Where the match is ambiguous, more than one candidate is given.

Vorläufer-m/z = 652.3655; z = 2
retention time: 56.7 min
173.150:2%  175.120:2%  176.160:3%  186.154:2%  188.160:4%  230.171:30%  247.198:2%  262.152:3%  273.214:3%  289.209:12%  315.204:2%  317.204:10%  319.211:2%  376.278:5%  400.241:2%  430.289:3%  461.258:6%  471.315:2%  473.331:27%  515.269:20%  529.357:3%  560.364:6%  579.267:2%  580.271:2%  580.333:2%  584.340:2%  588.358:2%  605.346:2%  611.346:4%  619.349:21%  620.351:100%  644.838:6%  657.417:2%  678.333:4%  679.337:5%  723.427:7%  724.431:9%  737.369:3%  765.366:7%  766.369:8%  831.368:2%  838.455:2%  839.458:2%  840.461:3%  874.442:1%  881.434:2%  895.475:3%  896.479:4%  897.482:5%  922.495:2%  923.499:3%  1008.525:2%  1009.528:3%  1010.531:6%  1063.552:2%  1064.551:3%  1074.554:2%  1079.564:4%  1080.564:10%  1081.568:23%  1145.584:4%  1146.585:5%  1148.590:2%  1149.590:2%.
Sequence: (tmt)-SIVQANAESR - 0.75; else other - 0.25
Measured neutral mass: 1302.716 Da
Matched peaks: cleaved tag (230.171); a1 (289.209); b1 (317.204); y2 (262.152); b2 (430.289); b3 (529.357); b4 (657.417); y1 (175.120); y8 (874.442)

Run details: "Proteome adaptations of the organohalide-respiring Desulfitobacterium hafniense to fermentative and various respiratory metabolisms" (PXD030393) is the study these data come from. Source species: Desulfitobacterium hafniense DCB-2. Recorded for this sample: strain: DCB-2; material: cells; extract: OFF-Gel peptide fraction; fraction: 05. Protein digestion was performed with trypsin. Run on Orbitrap Fusion Lumos, fragmented with HCD.